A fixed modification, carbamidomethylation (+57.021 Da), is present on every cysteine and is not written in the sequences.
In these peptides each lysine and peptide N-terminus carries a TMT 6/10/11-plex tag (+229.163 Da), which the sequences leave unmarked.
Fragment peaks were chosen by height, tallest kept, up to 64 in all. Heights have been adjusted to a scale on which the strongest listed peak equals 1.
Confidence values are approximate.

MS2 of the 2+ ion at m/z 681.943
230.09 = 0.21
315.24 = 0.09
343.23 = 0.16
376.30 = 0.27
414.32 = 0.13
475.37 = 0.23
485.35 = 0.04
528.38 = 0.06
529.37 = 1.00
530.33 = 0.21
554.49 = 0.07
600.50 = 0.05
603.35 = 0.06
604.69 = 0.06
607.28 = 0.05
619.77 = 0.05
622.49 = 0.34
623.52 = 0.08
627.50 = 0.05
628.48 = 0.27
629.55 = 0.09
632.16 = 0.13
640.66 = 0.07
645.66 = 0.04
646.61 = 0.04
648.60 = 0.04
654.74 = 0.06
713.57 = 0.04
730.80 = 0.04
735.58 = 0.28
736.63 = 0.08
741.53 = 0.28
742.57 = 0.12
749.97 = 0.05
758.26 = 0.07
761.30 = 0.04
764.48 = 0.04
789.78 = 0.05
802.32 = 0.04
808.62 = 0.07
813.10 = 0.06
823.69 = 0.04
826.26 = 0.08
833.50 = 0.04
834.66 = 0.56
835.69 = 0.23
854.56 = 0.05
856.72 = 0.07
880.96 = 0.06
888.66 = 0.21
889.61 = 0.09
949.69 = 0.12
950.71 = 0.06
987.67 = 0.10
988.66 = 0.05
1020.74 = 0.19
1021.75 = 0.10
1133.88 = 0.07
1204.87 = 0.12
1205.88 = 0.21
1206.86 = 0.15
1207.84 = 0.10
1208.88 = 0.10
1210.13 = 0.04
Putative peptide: LADVLFVK (high)
Formula: C60[13C]8H113N11[15N]2O15 | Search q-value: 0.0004 | Neutral mass: 1361.871 Da
Matched peaks: 376.30 y1 +K, 475.37 y2 +V, 622.49 y3 +F, 735.58 y4 +L, 834.66 y5 +V, 949.69 y6 +D, 1020.74 y7 +A, 343.23 b1 +L, 414.32 b2 +A, 529.37 b3 +D, 628.48 b4 +V, 741.53 b5 +L, 888.66 b6 +F, 987.67 b7 +V, 315.24 a1, 600.50 a4, 713.57 a5, 530.33 b3 13C, 623.52 y3 13C, 629.55 b4 13C, 736.63 y4 13C, 742.57 b5 13C, 835.69 y5 13C, 889.61 b6 13C, 950.71 y6 13C, 988.66 b7 13C, 1021.75 y7 13C

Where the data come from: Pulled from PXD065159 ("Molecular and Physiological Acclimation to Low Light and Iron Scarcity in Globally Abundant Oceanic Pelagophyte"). The specimen is from Pelagomonas calceolata. Experimental condition: strain: CCMP1756; material: cells; medium: Aquil synthetic seawater; mixed conditions: iron replete, deplete and resupply at high and low light, day and night, plus pooled reference; fraction: 9. Cleavage enzyme: trypsin. MS/MS on LTQ Orbitrap Velos, fragmentation by CID. The fragment scans are low resolution (about ±0.5 m/z).